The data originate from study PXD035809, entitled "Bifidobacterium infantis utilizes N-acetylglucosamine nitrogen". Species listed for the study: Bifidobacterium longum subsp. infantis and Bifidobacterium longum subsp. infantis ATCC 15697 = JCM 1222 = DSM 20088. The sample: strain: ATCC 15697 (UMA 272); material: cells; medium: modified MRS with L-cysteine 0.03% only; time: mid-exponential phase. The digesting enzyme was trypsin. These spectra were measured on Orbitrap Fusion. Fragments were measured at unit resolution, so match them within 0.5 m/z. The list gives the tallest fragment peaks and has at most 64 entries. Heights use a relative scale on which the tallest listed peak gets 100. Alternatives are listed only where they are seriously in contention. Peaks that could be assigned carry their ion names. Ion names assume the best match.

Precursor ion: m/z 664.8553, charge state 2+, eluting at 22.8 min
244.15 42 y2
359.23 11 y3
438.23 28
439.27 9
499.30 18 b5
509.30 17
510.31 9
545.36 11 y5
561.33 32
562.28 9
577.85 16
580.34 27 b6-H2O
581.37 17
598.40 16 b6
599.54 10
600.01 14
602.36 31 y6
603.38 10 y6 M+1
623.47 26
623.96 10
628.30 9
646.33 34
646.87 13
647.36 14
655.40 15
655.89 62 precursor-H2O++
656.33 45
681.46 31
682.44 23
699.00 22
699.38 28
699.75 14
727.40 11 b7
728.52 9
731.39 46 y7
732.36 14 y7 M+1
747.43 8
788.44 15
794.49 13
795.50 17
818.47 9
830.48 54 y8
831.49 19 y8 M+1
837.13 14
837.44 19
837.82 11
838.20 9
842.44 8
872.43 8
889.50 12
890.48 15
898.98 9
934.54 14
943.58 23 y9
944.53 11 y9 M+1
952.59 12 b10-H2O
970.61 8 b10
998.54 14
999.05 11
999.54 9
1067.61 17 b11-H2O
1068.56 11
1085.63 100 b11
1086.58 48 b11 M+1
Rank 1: VGTQLVEGSVDPK (99%)
Mods: none
Molecular formula: C57H97N15O21
Calculated mass: 1327.6983 Da
Mass error: -1.7 ppm
Explained intensity: 46%
Backbone bonds with an ion: 7 of 12
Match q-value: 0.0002
Taxon: Bifidobacterium longum
Residues whose order the peaks leave open: V1-Q4, S9-V10, P12-K13